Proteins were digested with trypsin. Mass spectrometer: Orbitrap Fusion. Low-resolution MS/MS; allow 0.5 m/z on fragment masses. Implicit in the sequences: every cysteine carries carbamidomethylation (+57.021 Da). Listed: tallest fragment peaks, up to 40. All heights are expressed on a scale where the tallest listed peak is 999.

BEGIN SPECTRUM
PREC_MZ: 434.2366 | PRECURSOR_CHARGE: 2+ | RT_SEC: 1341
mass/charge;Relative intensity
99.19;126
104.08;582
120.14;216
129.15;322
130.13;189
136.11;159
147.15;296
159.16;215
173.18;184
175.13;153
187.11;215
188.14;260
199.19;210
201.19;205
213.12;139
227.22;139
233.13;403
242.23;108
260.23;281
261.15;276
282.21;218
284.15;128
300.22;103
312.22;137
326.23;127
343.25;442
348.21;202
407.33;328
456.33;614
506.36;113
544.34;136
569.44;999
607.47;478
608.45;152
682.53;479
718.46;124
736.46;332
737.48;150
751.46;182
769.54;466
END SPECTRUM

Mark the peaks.
120.14 (immonium F), 129.15 (y1-H2O), 147.15 (y1), 233.13 (a2), 242.23 (y2-H2O), 260.23 (y2), 261.15 (b2), 407.33 (y3), 506.36 (y4), 607.47 (y5), 608.45 (y5 isotope), 718.46 (y6-H2O), 736.46 (y6), 737.48 (y6 isotope)

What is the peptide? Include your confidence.
* METVFLK	firm

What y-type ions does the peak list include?
y1, y2, y3, y4, y5 and y6.